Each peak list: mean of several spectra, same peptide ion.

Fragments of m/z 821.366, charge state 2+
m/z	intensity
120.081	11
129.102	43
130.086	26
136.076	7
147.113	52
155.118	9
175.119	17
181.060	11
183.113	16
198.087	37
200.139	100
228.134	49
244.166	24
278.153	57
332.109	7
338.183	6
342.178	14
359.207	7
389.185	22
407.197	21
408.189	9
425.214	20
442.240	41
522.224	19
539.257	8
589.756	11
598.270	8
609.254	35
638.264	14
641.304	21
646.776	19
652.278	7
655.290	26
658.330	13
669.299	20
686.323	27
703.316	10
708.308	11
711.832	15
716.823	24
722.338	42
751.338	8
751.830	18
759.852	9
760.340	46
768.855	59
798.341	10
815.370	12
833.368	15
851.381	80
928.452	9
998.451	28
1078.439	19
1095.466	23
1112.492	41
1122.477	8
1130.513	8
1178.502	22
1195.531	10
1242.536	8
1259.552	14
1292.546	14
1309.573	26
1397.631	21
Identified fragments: 147.113 y1 +K; 278.153 y2 +M; 407.197 y3 +E; 522.224 y4 +D; 609.254 y5 +S; 722.338 y6 +L; 851.381 y7 +E; 998.451 y8 +F; 1112.492 y9 +N; 228.134 b2 +NL; 342.178 b3 +N; 129.102 y1-H2O; 130.086 y1-NH3; 389.185 y3-H2O; 833.368 y7-H2O; 1095.466 y9-NH3; 200.139 a2; 332.109 int SDE; 120.081 imm(F)
Peptide call: NLNM[Carbamidomethyl]NFELSDEMK, 99%
Mods: carbamidomethylation on M4; Formula: C68H108N18O25S2; Calculated mass: 1640.7174 Da; Explained intensity: 47%; Backbone bonds with an ion: 11 of 12

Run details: Organism(s): Escherichia coli. Precursors were fragmented using HCD.